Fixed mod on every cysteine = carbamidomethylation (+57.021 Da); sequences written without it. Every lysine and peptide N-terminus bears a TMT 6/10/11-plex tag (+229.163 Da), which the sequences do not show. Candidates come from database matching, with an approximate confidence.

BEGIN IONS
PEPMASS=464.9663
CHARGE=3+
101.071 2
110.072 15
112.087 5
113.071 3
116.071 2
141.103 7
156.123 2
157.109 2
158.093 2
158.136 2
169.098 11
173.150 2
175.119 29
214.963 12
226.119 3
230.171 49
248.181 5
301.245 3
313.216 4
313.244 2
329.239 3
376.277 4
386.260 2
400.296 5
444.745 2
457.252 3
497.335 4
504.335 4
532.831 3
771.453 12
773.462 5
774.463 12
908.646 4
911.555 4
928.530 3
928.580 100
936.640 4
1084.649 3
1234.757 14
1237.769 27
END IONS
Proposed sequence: VIKHGPQR
Certainty: almost certain
Elemental formula: C57[13C]8H111N17[15N]2O14
Share of listed intensity explained: 35%
Bonds covered: 5 of 7
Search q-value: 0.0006
Protein's organism: Homo sapiens
Order not fixed by the main ion series: I2-K3, P6-Q7
Ion assignments: 101.071 [imm. Q] | 110.072 [imm. H] | 112.087 [imm. R-NH3] | 157.109 [y1-H2O] | 158.093 [y1-NH3] | 175.119 [y1] | 230.171 [whole tag] | 301.245 [a1] | 329.239 [b1] | 400.296 [b3^2] | 457.252 [y4] | 497.335 [b5^2] | 532.831 [y7^2] | 908.646 [a4] | 936.640 [b4]

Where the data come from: Source organism: Homo sapiens. Experimental condition: strain: iPSC line with NKX2-1 GFP and SFTPC tdTomato reporters; material: iPSC-derived alveolar epithelial type 2 cells; genotype: doxycycline-inducible KRAS G12D in AAVS1; extract: whole proteome; tmt mix: doxycycline vs vehicle. Digestion enzyme: trypsin. Note that the instrument was Q Exactive HF-X. These are deconvoluted peaks, so an ion of higher charge, the precursor included, can appear at its 1+ m/z.